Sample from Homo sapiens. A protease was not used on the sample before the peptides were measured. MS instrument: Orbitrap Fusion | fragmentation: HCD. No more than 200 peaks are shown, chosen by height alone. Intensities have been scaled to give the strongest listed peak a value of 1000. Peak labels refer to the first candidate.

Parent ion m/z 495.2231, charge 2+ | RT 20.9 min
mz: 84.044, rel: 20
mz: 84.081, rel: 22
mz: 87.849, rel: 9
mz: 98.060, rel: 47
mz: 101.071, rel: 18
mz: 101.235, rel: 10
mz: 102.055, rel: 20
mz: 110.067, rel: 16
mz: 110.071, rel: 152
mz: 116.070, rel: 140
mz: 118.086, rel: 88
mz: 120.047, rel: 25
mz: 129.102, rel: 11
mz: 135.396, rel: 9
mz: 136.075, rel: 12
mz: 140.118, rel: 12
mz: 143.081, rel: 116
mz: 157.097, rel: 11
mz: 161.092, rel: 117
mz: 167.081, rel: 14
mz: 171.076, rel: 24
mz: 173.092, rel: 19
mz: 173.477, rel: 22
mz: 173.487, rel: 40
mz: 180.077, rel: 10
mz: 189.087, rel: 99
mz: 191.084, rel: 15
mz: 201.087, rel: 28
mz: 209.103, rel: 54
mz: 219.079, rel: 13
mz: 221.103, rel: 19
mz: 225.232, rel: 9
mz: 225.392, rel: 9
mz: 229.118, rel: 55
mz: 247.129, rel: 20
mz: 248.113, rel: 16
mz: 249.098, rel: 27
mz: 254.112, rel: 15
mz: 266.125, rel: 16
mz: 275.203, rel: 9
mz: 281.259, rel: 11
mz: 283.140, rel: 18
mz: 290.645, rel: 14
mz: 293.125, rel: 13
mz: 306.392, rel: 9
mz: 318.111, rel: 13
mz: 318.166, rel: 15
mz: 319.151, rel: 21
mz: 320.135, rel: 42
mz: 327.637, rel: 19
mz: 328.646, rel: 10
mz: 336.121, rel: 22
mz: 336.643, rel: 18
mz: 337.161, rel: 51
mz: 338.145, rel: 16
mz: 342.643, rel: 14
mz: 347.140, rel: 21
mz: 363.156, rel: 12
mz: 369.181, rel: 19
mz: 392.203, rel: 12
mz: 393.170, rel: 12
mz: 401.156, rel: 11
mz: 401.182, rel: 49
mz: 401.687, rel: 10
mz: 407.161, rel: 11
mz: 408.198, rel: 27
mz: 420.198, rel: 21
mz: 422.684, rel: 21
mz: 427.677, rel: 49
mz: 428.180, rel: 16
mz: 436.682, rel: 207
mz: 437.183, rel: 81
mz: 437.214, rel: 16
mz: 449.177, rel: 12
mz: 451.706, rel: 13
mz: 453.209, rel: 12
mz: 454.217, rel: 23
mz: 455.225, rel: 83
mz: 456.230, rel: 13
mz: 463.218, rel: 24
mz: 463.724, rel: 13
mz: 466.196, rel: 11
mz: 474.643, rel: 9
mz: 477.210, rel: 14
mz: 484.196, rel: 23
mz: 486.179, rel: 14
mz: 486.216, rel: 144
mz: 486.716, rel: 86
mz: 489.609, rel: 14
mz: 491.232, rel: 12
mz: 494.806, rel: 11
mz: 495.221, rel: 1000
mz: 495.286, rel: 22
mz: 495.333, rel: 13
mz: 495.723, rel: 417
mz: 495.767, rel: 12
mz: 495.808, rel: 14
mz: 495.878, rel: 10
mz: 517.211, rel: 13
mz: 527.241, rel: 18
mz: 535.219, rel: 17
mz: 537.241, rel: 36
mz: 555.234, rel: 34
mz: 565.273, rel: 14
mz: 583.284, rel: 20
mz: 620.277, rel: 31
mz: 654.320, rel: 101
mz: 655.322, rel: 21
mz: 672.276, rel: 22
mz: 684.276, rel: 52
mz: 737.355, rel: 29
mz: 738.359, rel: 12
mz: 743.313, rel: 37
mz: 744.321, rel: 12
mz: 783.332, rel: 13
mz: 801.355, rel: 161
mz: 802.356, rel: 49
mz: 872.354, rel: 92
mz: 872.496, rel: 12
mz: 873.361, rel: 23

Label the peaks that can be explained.
y1 118.086
y2 247.129
y3 318.166
y4 455.225
y5 583.284
y6 654.320
y7 801.355
y7 2+ 401.182
y8 2+ 451.706
b2 189.087
b3 336.121
b4 407.161
b5 535.219
b6 672.276
b6 2+ 336.643
b7 743.313
b8 872.354
b8 2+ 436.682
y2-H2O 229.118
y4-H2O 437.214
y5-H2O 565.273
y5-H2O 2+ 283.140
y6-NH3 2+ 319.151
y7-CH4SO 737.355
y7-CH4SO 2+ 369.181
b2-H2O 171.076
b3-H2O 318.111
b5-H2O 517.211
b6-H2O 2+ 327.637
b7-H2O 2+ 363.156
b8-H2O 2+ 427.677
a2 161.092
p-CH4SO 2+ 463.218
p-H2O 2+ 486.216
p 2+ 495.221
int. AE-CO 173.092
int. M(+15.99)A-CO 191.084
int. AE 201.087
int. HA 209.103
int. M(+15.99)A 219.079
int. QH 266.125
int. HAE-H2O 320.135
int. AQH 337.161
int. HAE 338.145
int. M(+15.99)AQ 347.140
int. AQHA 408.198
int. M(+15.99)AQH 484.196
imm. E-H2O 84.044
imm. Q 101.071
imm. E 102.055
imm. H 110.071
y7 2+ iso1 401.687
b8-H2O 2+ iso1 428.180
b8 2+ iso1 437.183
y4 iso1 456.230
p-CH4SO 2+ iso1 463.724
p-H2O 2+ iso1 486.716
p 2+ iso1 495.723
y6 iso1 655.322
y7-CH4SO iso1 738.359
b7 iso1 744.321
y7 iso1 802.356
b8 iso1 873.361

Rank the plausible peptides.
STM(+15.99)AQHAEV, near certain

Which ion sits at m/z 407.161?
m/z 407.161 is due to b4, that is, the first 4 residues (STMA), charge 1+.

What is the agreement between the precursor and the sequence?
Calculated m/z: 495.2215; error: +3.3 ppm.

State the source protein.
Histone-arginine methyltransferase CARM1 (CARM1, Q86X55), residues 216 to 224.